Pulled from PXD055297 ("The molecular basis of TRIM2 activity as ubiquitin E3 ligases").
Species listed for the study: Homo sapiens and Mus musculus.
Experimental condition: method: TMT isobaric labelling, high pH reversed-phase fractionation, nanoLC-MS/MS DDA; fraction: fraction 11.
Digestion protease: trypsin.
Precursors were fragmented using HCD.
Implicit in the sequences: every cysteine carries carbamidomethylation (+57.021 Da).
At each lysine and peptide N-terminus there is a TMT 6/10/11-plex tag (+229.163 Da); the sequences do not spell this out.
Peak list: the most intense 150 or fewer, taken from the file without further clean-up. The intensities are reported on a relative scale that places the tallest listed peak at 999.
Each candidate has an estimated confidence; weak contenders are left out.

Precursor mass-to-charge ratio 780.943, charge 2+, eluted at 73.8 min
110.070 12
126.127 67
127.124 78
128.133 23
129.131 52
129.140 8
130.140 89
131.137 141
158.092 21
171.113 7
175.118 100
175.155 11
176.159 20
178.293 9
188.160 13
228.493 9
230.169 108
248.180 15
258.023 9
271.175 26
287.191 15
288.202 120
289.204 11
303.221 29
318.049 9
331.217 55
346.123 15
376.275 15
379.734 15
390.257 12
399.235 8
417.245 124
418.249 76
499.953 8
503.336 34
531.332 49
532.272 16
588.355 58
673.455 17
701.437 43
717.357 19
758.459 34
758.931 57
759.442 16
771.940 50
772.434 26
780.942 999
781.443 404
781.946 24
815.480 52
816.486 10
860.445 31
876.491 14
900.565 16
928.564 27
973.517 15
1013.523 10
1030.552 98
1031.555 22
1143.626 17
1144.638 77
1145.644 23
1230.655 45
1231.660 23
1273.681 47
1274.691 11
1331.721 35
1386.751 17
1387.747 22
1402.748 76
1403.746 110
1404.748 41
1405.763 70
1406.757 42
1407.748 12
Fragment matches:
126.127,tag reporter
127.124,tag reporter
128.133,tag reporter
129.131,tag reporter
129.140,tag reporter
130.140,tag reporter
131.137,tag reporter
158.092,y(1)-17
171.113,int IG
175.118,y(1)
230.169,cleaved tag
271.175,y(2)-17
288.202,y(2)
289.204,y(2) M+1
303.221,a(1)
331.217,b(1)
346.123,int TDE
390.257,a(2)
399.235,y(3)-18
417.245,y(3)
503.336,a(3)
531.332,b(3)
532.272,y(4)
588.355,b(4)
701.437,b(5)
758.459,b(6)
771.940,p-18^2+
772.434,p-18^2+ M+1
780.942,p^2+
781.443,p^2+ M+1
781.946,p^2+ M+2
815.480,b(7)
816.486,b(7) M+1
860.445,y(8)
900.565,a(8)
928.564,b(8)
1013.523,y(10)-17
1030.552,y(10)
1031.555,y(10) M+1
1143.626,y(11)
1144.638,b(10)
1145.644,b(10) M+1
1230.655,y(12)
1231.660,y(12) M+1
1273.681,b(11)
1274.691,b(11) M+1
1386.751,b(12)
1387.747,b(12) M+1
Top candidate: TSIGLGGLTDELR (confidence 99%)
Theoretical neutral mass: 1559.8722 Da
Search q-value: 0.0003
Cleavage: one end was not made by the enzyme